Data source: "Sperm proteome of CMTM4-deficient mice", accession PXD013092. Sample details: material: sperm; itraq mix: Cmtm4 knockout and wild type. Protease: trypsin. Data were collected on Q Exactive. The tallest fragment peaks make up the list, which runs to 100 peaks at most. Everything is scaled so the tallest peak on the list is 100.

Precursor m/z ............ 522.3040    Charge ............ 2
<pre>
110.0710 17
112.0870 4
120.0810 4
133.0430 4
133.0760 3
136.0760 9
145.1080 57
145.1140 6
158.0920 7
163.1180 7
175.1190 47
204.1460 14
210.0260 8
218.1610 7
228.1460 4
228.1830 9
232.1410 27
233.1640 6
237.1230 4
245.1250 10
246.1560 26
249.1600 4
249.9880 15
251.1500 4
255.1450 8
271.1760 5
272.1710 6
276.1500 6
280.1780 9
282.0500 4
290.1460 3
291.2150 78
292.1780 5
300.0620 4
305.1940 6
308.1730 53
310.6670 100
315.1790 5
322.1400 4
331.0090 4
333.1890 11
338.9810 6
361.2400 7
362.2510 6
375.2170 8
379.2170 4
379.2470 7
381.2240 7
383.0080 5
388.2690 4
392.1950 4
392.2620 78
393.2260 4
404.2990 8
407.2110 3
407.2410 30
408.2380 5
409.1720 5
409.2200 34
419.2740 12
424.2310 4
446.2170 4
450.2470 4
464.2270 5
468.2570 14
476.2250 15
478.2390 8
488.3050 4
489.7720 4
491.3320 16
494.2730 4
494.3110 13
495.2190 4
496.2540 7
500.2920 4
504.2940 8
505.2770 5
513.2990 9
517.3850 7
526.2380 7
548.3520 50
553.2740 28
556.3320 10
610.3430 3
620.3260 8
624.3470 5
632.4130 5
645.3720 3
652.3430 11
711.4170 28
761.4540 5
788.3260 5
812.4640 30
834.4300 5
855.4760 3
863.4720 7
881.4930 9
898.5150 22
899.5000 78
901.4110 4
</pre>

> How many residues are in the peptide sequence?
Length: 7 residues.

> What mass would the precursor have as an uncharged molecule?
Computed: 1042.593 Da. Method: (m/z − 1.00728) × 2.

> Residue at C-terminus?
Lysine, written K.

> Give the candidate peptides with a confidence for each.
#1 [+144.1021]-STYGVTK[+144.1021] (99%)

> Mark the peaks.
392.2620 is y2; 291.2150 is y1; 145.1080 is intact tag; 548.3520 is y4; 812.4640 is y6; 553.2740 is b4; 711.4170 is y5; 232.1410 is b1; 491.3320 is y3; 204.1460 is a1; 468.2570 is a3; 333.1890 is b2; 652.3430 is b5; 136.0760 is imm Y; 513.2990 is precursor-H2O++; 478.2390 is b3-H2O; 496.2540 is b3; 305.1940 is a2; 624.3470 is a5; 315.1790 is b2-H2O; 322.1400 is int. TYG

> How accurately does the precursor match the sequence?
Against the calculated m/z of 522.3024, the error is +3.1 ppm.

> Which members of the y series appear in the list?
y1, y2, y3, y4, y5 and y6.